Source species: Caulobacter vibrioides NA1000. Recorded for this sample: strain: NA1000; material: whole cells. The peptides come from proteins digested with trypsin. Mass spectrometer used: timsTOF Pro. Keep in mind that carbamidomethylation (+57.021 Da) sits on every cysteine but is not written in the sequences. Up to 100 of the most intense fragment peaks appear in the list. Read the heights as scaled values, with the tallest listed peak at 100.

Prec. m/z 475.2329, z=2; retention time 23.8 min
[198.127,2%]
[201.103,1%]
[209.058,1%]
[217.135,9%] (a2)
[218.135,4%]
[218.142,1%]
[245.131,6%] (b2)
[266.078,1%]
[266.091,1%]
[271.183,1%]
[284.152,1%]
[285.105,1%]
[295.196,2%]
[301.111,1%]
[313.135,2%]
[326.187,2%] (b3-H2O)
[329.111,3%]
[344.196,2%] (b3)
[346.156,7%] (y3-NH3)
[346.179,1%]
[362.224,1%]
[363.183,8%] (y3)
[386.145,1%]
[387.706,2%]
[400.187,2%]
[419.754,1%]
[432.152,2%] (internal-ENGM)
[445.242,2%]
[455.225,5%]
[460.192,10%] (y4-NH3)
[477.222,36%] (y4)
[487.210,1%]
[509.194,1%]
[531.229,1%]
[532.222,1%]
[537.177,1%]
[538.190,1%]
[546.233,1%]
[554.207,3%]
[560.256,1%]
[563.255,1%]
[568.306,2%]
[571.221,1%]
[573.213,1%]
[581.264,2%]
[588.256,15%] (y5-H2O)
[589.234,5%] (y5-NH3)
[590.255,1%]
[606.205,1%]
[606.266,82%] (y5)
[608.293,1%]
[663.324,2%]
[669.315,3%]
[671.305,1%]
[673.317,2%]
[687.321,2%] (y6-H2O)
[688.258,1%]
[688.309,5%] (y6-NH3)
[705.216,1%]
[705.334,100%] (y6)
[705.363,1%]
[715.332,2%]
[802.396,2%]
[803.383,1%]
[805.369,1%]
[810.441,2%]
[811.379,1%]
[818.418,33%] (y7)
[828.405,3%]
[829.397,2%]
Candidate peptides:
#1 MLVENGMR (confidence 0.99)
PTMs: none
Error: -0.9 ppm
Backbone bonds with an ion: 5 of 7
Protein match: ADP/GDP-polyphosphate phosphotransferase (ppk2, A0A0H3CBT8)
Location: 129-136
Organism: Caulobacter vibrioides
Observed mass: 948.451 Da
Stretches of unproven order: G6-R8